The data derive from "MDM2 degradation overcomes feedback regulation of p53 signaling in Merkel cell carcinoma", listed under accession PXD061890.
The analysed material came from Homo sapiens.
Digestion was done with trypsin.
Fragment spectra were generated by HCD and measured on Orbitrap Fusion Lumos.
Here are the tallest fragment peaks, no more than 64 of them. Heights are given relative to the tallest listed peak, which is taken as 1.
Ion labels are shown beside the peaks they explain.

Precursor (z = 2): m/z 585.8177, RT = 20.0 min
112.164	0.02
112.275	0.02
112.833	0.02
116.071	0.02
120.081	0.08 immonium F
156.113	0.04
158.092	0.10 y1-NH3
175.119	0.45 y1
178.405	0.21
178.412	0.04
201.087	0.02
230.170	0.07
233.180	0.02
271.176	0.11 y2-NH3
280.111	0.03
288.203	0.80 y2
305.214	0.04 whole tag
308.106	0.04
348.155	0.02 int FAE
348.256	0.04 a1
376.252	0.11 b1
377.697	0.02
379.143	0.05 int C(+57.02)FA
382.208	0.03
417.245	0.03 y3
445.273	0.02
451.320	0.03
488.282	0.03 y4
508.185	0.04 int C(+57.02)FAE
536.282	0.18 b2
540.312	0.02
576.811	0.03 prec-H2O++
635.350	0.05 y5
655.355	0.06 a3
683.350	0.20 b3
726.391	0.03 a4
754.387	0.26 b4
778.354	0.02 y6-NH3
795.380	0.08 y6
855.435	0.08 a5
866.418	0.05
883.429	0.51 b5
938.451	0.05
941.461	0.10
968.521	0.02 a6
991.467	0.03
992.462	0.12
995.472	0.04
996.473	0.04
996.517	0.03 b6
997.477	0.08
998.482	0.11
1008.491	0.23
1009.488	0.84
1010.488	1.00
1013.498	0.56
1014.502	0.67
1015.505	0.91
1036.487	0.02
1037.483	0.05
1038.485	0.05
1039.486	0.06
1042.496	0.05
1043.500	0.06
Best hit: (+304.21)-AC(+57.02)FAELR
Estimated confidence: very high
Alternative assignments: none close
Mods: a TMTpro tag on the N-terminus and carbamidomethylation on C2
Chemical formula: C45[13C]7H84N12[15N]2O14S
Calculated mass: 1169.6188 Da
Precursor mass error: +1.8 ppm
Intensity explained: 37%
Backbone bonds with an ion: 6 of 6
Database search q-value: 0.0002
Taxon: Homo sapiens
Observed mass: 1169.621 Da